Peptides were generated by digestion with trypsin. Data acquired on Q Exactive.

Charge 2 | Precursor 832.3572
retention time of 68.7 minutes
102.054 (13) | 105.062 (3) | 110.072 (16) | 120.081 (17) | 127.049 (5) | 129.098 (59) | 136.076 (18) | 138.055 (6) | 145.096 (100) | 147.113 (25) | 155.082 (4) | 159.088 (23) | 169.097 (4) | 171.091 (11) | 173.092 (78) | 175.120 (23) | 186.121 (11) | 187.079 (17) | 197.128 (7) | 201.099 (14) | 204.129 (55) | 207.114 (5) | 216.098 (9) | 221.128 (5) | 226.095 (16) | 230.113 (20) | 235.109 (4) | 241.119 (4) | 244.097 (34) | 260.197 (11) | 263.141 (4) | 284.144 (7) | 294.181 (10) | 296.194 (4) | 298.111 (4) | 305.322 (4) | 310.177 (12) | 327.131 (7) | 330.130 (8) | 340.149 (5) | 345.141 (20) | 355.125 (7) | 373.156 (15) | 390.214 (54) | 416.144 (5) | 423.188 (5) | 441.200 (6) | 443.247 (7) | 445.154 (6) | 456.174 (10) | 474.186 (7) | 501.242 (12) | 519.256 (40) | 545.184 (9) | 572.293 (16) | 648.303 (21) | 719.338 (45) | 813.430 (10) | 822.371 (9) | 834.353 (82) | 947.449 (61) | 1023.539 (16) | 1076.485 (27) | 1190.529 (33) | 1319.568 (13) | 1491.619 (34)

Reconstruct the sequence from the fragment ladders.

Charge 2+ and m/z 832.3572 put the neutral mass of the precursor at 1662.700 Da.

y series, C-terminal residue first, counted from water plus a proton (19.018):
y1 147.113: +128.095 = K
y3 390.214: +243.101 = a gap that could be D + Q, or E + N, or G + W
y4 519.256: +129.042 = E
y5 648.303: +129.047 = E
y6 719.338: +71.035 = A
y7 834.353: +115.015 = D
y8 947.449: +113.096 = L/I
y9 1076.485: +129.036 = E
y10 1190.529: +114.044 = N
y11 1319.568: +129.039 = E
y13 1491.619: +172.051 = a gap that could be D + G
MH+ - last y ion: 172.09 = a gap that could be A + T

The b series is read from the N-terminus and starts from a proton (1.007):
b2 173.092: +172.085 = a gap that could be A + T
b3 230.113: +57.021 = G
b4 345.141: +115.028 = D
b5 474.186: +129.045 = E

Together the steps give [172.085]GDENELDAEE[243.101]K, with each open stretch written as its mass. L = Leu or Ile.

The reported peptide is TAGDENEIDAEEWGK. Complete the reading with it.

172.085 Da is TA, whose residues add up to 172.085.
243.101 Da is WG, whose residues add up to 243.101.
The whole peptide comes to 1662.701 Da, against 1662.700 measured.

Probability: 99%
Interpreted peaks: {"102.054": "imm. E", "145.096": "a2", "147.113": "y1", "155.082": "b2-H2O", "173.092": "b2", "230.113": "b3", "327.131": "b4-H2O", "330.130": "internal-AEE", "345.141": "b4", "390.214": "y3", "416.144": "internal-GDEN", "445.154": "internal-DAEE", "456.174": "b5-H2O", "474.186": "b5", "501.242": "y4-H2O", "519.256": "y4", "648.303": "y5", "719.338": "y6", "834.353": "y7", "947.449": "y8", "1076.485": "y9", "1190.529": "y10", "1319.568": "y11", "1491.619": "y13"}